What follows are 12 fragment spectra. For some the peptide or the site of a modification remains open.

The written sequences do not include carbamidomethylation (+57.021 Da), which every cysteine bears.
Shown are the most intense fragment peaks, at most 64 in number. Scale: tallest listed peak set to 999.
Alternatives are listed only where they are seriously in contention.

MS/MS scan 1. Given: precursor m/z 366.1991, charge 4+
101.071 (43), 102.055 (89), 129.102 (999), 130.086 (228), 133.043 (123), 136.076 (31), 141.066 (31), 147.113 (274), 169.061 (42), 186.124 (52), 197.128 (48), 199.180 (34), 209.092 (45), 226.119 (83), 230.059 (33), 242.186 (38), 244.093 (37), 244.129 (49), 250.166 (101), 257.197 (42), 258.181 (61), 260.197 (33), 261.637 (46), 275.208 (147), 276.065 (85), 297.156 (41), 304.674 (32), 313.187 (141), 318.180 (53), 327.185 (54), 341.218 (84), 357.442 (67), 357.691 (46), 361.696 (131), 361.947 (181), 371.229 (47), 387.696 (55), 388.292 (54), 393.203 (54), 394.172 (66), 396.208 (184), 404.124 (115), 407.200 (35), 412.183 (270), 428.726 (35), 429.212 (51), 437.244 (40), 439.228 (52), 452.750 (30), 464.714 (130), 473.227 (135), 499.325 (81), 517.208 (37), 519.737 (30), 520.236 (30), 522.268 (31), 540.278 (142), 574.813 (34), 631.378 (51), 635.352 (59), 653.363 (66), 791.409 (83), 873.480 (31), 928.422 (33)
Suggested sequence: KIYNT(ph)INFIKK (prob. 0.60); else KIY(ph)NTINFIKK (prob. 0.40)
Localization is not certain.
Assignments for the first candidate: y(1)-H2O (129.102) | y(1)-NH3 (130.086) | imm. Y (136.076) | y(1) (147.113) | b(2) (242.186) | y(2)-H2O (257.197) | y(2)-NH3 (258.181) | y(2) (275.208) | p-H2O++++ (361.696) | p-NH3++++ (361.947) | y(3) (388.292) | b(6)++ (407.200) | b(10)+++ (439.228)

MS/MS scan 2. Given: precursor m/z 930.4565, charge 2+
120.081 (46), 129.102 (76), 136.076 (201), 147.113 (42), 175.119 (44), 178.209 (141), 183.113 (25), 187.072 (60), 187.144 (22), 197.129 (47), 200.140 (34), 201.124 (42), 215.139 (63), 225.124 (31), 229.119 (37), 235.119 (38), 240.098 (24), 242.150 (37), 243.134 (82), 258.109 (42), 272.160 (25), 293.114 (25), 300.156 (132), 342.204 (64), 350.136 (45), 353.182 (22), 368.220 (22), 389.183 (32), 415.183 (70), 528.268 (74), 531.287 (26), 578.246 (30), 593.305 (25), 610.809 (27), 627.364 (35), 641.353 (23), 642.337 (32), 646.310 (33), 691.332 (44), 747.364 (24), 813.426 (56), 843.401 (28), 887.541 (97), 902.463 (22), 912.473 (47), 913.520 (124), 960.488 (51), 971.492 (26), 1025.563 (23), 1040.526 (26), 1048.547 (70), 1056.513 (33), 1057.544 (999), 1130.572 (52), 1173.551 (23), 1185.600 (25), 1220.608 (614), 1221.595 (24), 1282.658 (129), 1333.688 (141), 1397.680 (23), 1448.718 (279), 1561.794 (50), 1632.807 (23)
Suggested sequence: not identified

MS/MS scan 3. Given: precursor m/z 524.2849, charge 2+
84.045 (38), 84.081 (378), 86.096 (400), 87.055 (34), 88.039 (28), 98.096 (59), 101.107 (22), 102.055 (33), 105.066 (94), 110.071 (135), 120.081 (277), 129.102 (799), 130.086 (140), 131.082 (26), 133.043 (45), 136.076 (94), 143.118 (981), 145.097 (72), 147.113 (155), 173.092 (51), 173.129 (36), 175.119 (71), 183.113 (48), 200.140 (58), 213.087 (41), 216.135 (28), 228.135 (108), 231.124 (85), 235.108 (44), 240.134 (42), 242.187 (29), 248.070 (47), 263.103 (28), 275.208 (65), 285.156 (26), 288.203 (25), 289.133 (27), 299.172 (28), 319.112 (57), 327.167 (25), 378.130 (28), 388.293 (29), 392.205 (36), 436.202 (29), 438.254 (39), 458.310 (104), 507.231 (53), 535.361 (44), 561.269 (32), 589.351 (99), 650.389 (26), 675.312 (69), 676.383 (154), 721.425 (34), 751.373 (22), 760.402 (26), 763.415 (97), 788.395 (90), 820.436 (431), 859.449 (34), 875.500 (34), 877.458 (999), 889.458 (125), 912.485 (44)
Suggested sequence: unidentified

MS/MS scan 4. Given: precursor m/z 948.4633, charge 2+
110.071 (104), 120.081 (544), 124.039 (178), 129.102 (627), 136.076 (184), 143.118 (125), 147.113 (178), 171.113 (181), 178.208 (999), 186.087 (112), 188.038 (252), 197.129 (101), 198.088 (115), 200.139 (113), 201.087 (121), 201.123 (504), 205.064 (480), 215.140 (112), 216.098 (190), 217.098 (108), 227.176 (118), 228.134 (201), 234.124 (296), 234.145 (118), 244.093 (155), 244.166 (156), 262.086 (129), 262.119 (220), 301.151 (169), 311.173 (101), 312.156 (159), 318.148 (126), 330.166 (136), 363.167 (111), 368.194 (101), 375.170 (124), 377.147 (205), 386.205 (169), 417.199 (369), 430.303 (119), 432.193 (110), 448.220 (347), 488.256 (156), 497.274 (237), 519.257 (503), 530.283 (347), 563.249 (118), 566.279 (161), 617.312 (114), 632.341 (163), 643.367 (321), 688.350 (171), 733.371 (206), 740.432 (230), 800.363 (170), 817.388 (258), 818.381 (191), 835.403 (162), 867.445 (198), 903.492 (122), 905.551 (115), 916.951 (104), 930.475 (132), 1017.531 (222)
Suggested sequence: unidentified

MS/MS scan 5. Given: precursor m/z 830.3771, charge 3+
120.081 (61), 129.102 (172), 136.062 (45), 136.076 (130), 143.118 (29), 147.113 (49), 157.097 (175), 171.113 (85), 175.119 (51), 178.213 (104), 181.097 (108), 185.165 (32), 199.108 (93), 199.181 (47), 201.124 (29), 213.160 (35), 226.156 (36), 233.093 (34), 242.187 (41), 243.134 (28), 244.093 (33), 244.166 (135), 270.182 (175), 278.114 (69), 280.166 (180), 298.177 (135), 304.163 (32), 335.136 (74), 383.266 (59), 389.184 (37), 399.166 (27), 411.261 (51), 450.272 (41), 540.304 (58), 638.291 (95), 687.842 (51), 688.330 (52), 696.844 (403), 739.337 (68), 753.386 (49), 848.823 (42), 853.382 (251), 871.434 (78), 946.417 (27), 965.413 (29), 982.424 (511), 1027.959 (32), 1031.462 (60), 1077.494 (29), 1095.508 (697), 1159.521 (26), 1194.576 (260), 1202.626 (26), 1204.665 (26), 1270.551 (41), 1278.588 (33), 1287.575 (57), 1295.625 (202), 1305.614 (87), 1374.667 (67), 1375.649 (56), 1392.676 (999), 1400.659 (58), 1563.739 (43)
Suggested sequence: no peptide assigned

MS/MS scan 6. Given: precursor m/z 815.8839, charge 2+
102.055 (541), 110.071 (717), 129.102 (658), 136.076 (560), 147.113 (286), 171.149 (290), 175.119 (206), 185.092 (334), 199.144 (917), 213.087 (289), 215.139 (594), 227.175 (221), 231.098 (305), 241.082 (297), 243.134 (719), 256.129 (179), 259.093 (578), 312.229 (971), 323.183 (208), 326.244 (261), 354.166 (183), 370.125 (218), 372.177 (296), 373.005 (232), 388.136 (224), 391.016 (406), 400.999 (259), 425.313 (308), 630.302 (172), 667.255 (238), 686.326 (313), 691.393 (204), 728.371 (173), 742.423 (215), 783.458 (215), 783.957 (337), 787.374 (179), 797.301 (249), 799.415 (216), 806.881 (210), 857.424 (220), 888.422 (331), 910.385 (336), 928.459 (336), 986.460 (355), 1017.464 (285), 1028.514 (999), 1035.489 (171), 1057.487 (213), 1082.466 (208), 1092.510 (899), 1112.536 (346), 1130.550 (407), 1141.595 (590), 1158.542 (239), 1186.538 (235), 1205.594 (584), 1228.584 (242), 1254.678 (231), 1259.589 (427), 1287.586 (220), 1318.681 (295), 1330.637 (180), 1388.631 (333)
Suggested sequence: (ac)-SEIEIVT(ph)NTIN(deam)FK (prob. 0.35); else (ac)-SEIEIVTN(deam)T(ph)INFK (prob. 0.35); else (ac)-SEIEIVTNT(ph)IN(deam)FK (prob. 0.20)
Localization is not certain.
Assignments for the first candidate: a(1) (102.055) | y(1)-H2O (129.102) | y(1) (147.113) | a(2) (231.098) | b(2)-H2O (241.082) | b(2) (259.093) | b(3)-H2O (354.166) | b(3) (372.177) | y(10)++ (630.302) | p-H2O++ (806.881) | y(8) (1017.464) | y(9)-H2O (1112.536) | y(9) (1130.550) | y(10) (1259.589)

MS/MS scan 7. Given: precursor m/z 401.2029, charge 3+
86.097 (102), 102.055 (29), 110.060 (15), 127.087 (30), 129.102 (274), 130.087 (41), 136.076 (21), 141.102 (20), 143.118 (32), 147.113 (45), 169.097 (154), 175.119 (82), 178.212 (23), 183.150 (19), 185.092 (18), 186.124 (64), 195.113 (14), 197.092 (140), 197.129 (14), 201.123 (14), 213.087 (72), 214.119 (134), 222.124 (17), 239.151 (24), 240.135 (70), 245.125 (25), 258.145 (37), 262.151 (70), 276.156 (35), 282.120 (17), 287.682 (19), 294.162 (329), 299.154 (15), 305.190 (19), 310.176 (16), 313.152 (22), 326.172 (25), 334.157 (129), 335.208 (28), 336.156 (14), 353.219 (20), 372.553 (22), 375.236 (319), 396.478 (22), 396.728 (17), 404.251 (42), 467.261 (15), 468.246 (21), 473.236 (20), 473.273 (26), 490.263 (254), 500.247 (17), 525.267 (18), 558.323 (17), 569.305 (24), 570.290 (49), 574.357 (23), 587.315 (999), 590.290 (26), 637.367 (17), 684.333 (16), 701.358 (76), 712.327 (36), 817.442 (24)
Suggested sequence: KKNY(ph)PFNLP selected as M+1 (prob. 0.90)
Modified residues: phosphorylation on Y4 | Chemical formula: C54H82N13O16P | Backbone bonds with an ion: 4 of 8
Assignments: imm. L/I (86.097) | b(2)++ (129.102) | imm. Y (136.076) | b(3)++ (186.124) | PF internal (245.125) | y(3)-NH3 (326.172) | b(3)-H2O (353.219) | y(4)-NH3 (473.236) | y(4) (490.263) | y(5)-NH3 (570.290) | y(5) (587.315)

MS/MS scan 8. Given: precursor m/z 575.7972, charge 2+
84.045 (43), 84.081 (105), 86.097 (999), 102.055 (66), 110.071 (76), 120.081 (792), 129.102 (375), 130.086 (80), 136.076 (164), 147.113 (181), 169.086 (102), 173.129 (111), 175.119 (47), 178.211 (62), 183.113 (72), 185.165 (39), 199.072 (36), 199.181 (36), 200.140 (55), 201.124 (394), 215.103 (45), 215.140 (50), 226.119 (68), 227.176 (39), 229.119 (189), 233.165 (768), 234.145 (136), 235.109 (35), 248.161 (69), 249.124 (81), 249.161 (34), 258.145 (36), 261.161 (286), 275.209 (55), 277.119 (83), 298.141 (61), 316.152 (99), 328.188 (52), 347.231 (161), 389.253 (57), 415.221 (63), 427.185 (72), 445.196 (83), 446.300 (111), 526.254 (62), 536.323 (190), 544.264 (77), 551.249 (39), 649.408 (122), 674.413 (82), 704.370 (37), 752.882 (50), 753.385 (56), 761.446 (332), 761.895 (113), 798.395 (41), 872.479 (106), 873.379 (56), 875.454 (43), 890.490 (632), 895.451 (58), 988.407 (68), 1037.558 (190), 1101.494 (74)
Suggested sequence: KFIFT(ph)SLSK (prob. 0.60); else KFIFTS(ph)LSK (prob. 0.35)
Localization is not certain.
Assignments for the first candidate: imm. K-NH3 (84.081) | imm. L/I (86.097) | imm. F (120.081) | y(1)-H2O (129.102) | y(1)-NH3 (130.086) | y(1) (147.113) | y(2) (234.145) | y(3) (347.231) | b(3) (389.253) | b(4) (536.323)

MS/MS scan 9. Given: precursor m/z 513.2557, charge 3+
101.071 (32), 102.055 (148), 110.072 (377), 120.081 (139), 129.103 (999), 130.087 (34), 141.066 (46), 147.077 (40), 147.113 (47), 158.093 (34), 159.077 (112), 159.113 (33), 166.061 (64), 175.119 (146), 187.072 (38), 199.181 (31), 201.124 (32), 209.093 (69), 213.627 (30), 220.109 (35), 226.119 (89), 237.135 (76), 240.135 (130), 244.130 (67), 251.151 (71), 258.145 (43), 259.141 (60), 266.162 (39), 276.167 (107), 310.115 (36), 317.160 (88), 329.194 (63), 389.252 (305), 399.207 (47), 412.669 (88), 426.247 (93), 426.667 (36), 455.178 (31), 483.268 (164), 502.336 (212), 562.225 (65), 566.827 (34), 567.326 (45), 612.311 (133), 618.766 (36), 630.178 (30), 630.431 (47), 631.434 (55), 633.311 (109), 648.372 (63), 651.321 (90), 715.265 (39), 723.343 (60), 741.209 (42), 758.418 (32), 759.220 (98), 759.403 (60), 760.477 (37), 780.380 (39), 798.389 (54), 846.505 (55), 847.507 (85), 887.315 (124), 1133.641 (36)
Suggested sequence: not identified

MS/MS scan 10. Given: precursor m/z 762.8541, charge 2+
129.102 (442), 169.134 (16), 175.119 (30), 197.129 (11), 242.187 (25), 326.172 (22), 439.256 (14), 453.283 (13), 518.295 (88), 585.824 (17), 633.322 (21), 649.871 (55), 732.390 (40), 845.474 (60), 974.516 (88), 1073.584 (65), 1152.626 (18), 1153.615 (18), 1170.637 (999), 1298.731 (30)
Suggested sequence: not identified

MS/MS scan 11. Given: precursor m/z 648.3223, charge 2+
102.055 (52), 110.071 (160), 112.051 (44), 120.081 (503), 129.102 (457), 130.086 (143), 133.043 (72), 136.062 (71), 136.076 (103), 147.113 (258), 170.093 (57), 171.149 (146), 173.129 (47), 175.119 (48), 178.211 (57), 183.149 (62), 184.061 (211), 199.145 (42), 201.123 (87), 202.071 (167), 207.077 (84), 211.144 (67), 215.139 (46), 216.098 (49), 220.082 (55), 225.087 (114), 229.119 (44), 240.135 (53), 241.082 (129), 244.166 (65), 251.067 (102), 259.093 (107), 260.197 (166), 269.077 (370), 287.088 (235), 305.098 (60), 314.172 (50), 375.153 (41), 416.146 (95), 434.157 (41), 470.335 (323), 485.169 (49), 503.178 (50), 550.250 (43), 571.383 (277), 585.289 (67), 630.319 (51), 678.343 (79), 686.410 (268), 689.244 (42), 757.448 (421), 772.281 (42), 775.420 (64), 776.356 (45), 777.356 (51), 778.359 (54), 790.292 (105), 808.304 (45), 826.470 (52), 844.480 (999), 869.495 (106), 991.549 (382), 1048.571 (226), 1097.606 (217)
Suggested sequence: SLT(ph)DITDIPIK (prob. 0.85); else S(ph)LTDITDIPIK (prob. 0.10)
Localization is not certain.
Modified residues: phosphorylation on T3 | Chemical formula: C54H95N12O22P | Backbone bonds with an ion: 5 of 10
Assignments for the first candidate: y(1)-H2O (129.102) | y(1)-NH3 (130.086) | y(1) (147.113) | a(2) (173.129) | b(2) (201.123) | y(2) (260.197) | y(4) (470.335) | y(6) (686.410)

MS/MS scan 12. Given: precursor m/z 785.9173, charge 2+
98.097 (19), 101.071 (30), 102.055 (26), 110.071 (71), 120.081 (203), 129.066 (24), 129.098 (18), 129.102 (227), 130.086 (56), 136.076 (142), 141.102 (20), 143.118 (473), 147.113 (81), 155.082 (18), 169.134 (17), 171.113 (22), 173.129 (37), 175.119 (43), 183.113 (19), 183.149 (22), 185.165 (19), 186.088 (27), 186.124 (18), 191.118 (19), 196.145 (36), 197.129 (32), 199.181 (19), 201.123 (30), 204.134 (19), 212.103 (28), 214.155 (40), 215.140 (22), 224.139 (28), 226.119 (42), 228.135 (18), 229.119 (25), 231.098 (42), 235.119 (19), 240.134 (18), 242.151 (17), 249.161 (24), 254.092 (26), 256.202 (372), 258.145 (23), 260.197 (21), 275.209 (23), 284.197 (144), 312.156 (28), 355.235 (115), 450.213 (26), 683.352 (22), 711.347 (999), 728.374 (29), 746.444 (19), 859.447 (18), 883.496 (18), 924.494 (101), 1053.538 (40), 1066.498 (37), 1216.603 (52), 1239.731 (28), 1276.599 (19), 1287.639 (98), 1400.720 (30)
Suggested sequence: unassigned

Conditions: Species: Borreliella burgdorferi.